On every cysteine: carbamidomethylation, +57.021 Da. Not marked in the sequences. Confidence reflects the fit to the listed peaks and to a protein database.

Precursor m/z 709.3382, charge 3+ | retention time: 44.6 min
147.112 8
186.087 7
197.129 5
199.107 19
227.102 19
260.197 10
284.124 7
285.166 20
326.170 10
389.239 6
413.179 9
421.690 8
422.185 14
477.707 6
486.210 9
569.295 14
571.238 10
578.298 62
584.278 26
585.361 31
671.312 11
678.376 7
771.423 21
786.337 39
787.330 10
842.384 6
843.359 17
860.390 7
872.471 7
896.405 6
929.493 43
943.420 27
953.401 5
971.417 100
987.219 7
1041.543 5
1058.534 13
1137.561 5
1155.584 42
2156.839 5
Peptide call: GARPSDSN(+0.98)GQPEGTGEPVELK 99%
Modifications: deamidation on N8 | Chemical formula: C87H140N26O36 | Theoretical neutral mass: 2124.9924 Da | Bonds covered: 14 of 20 | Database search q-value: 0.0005 | Protein match: Lens fiber major intrinsic protein (Mip, P51180)
Fragment matches:
147.112  y1
186.087  GQ internal
197.129  PV internal
199.107  PE-28 internal
227.102  PE internal
260.197  y2
284.124  PEG internal
285.166  b3
326.170  EPV internal
389.239  y3
413.179  b9-18^2
422.185  b9^2
486.210  b10^2
569.295  y11-18^2
571.238  PEGTGE internal
578.298  y11^2
584.278  b6
585.361  y5
671.312  b7
771.423  y7
786.337  b8
843.359  b9
872.471  y8
929.493  y9
943.420  a10
953.401  b10-18
971.417  b10
1058.534  y10
1155.584  y11

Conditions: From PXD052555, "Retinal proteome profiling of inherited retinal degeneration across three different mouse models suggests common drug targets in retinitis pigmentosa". Organism: Mus musculus. Experimental condition: material: retina; genotype: Pde6b rd10 homozygous; health: retinitis pigmentosa model; time: postnatal day 38; setting: dark rearing to postnatal day 28, then cyclic light rearing for 9 days; sex: female. Digestion was done with trypsin. Mass spectrometer: Q Exactive. Fragmentation method: HCD.